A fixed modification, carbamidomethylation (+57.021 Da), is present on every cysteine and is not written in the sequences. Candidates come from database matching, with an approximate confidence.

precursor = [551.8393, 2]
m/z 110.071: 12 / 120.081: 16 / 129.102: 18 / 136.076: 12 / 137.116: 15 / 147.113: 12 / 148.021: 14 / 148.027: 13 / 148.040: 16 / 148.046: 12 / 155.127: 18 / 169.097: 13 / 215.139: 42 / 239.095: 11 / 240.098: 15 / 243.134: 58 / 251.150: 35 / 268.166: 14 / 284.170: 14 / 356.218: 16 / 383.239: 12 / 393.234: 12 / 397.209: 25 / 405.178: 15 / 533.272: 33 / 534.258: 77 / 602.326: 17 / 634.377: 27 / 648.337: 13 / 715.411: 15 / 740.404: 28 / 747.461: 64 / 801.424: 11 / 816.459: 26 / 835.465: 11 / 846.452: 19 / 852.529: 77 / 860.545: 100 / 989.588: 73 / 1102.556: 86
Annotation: 155.127 y1 +K[+8.0142], 852.529 y8, 989.588 y9 +H, 251.150 b2 +LH, 835.465 b8, 137.116 y1-H2O, 110.071 imm(H)
Candidates:
  LHAEAISLLK[+8.0142] (65%)
Neutral mass: 1101.664 Da

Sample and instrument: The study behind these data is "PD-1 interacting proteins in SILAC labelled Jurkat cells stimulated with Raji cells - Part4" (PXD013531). Species of origin: Homo sapiens. Jurkat-PD-1-OST cells mixed with SILAC heavy (Lys8/Arg10) Raji cells plus SEE, lysed in n-dodecyl-β-maltoside, Strep-Tactin affinity purification, trypsin digestion; Orbitrap Fusion Lumos HCD data-dependent acquisition. The sample: strain: Jurkat T cells with heavy-labelled Raji B cells; material: PD-1-OST affinity-purified complexes from cell lysate; extract: Strep-Tactin affinity purification. The sample was digested using trypsin. Source instrument: Orbitrap Fusion Lumos. Fragment peaks have been charge-reduced to 1+ wherever their charge could be determined.